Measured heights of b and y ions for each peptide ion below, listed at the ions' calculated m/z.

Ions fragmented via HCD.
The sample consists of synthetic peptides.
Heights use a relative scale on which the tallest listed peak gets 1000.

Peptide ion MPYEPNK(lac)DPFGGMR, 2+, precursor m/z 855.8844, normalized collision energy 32
175.119/412 y1
229.101/192 b2
306.159/95 y2
363.181/56 y3
392.164/354 b3
490.237/30 y8 2+
521.206/222 b4
567.271/99 y5
595.785/305 y10 2+
618.259/15 b5
664.324/1000 y6
703.308/43 b12 2+
732.302/11 b6
779.350/173 y7
790.364/264 y13 2+
932.418/54 b7
979.467/36 y8
1093.510/9 y9
1190.562/1000 y10
1319.605/325 y11
1482.668/144 y12
1579.721/15 y13

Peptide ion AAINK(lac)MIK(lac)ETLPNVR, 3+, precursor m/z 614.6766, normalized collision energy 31
143.081/26 b2
175.119/122 y1
243.145/209 y4 2+
256.166/22 b3
274.187/28 y2
370.208/28 b4
388.230/32 y3
485.283/1000 y4
570.325/123 b5
571.332/12 y9 2+
598.367/165 y5
699.415/304 y6
701.365/187 b6
814.449/116 b7
828.457/352 y7
834.455/12 b14 2+
1028.573/172 y8
1141.658/5 y9
1143.608/8 b9
1272.698/44 y10
1454.792/5 b12

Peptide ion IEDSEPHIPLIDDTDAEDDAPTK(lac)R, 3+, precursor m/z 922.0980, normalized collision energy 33
175.119/605 y1
243.134/225 b2
358.161/191 b3
573.336/1000 y4
644.373/611 y5
759.400/322 y6
874.427/666 y7
921.431/416 b8
1003.469/472 y8
1074.506/471 y9
1131.568/257 b10
1244.652/286 b11

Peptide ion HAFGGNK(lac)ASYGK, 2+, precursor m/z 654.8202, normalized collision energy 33
147.113/185 y1
204.134/259 y2
209.103/1000 b2
356.172/105 b3
367.198/147 y3
392.690/141 b7 2+
413.193/20 b4
454.230/242 y4
471.725/20 b9 2+
525.267/162 y5
584.258/48 b6
725.383/61 y6
784.374/105 b7
839.426/26 y7
855.411/116 b8
896.447/70 y8
942.443/111 b9
953.469/255 y9
1100.537/652 y10
1105.506/44 b10
1162.528/28 b11
1171.574/273 y11

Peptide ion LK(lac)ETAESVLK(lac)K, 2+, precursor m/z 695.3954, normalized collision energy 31
147.113/353 y1
314.207/1000 b2
347.229/314 y2
372.692/19 b6 2+
443.250/199 b3
460.313/200 y3
474.274/63 y8 2+
544.298/39 b4
559.381/112 y4
638.853/102 y10 2+
646.413/189 y5
775.456/176 y6
831.409/70 b7
846.493/273 y7
930.478/19 b8
947.541/469 y8
1043.562/33 b9
1076.583/640 y9
1243.678/28 b10
1276.699/71 y10

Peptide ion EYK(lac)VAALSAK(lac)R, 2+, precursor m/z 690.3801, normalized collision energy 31
175.119/470 y1
293.113/47 b2
375.235/45 y2
446.272/64 y3
493.229/438 b3
503.266/31 b9 2+
533.304/339 y4
592.298/68 b4
646.388/380 y5
717.425/409 y6
734.372/32 b6
788.462/1000 y7
847.456/7 b7
887.531/627 y8
934.488/41 b8
1005.525/7 b9
1087.647/125 y9

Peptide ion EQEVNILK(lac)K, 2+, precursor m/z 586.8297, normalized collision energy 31
147.113/742 y1
258.108/240 b2
347.229/876 y2
387.151/126 b3
460.313/688 y3
573.397/245 y4
600.262/88 b5
687.440/1000 y5
713.346/30 b6
786.508/381 y6
826.430/10 b7
915.551/498 y7

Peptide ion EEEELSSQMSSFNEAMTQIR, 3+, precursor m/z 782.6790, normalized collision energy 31
175.119/599 y1
259.092/741 b2
288.203/428 y2
388.135/152 b3
416.262/143 y3
517.178/170 b4
517.309/797 y4
555.274/24 y9 2+
630.262/312 b5
642.306/35 y11 2+
648.350/1000 y5
717.294/96 b6
719.387/955 y6
848.429/649 y7
858.888/34 y15 2+
962.472/759 y8
1063.425/134 b9
1109.541/376 y9
1150.457/23 b10
1196.573/249 y10
1237.489/11 b11
1283.605/386 y11
1414.645/80 y12

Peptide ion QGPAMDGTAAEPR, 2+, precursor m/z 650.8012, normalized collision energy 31
175.119/251 y1
186.087/83 b2
272.172/1000 y2
283.140/98 b3
354.177/55 b4
401.214/94 y3
472.251/137 y4
485.218/29 b5
543.289/293 y5
558.261/257 y11 2+
586.772/58 y12 2+
600.245/12 b6
644.336/136 y6
657.266/12 b7
701.358/749 y7
758.314/8 b8
816.385/907 y8
947.425/467 y9
1018.462/151 y10
1029.431/13 b11
1115.515/224 y11
1126.483/4 b12
1172.536/66 y12

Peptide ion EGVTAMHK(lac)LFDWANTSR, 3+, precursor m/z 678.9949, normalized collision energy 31
175.119/13 y1
187.071/24 b2
262.151/9 y2
286.140/23 b3
363.199/3 y3
387.187/1000 b4
463.724/1 b8 2+
477.242/26 y4
498.730/1 y8 2+
548.279/34 y5
655.330/8 y10 2+
726.324/6 b7
734.358/36 y6
789.380/10 y12 2+
849.385/20 y7
875.422/4 y14 2+
924.957/2 y15 2+
926.440/2 b8
996.453/20 y8
1109.537/11 y9
1186.593/5 b10
1301.620/5 b11
1309.654/6 y10
1446.712/2 y11

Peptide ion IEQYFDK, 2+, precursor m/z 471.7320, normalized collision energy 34
147.113/1000 y1
243.134/285 b2
262.140/461 y2
371.193/272 b3
409.208/538 y3
572.271/310 y4
700.330/253 y5
829.373/492 y6

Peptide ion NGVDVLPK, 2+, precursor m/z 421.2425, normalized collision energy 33
147.113/309 y1
172.072/655 b2
244.166/25 y2
271.140/71 b3
357.250/1000 y3
571.345/341 y5
670.413/167 y6

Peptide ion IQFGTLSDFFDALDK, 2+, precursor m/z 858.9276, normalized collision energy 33
147.113/106 y1
242.150/1000 b2
262.140/202 y2
375.224/147 y3
389.218/98 b3
446.261/349 y4
547.287/18 b5
561.288/258 y5
660.372/11 b6
708.356/236 y6
855.425/298 y7
970.452/184 y8
1057.484/560 y9
1170.568/246 y10
1271.594/122 b11
1271.615/122 y11
1328.637/349 y12
1475.705/509 y13
1570.742/8 b14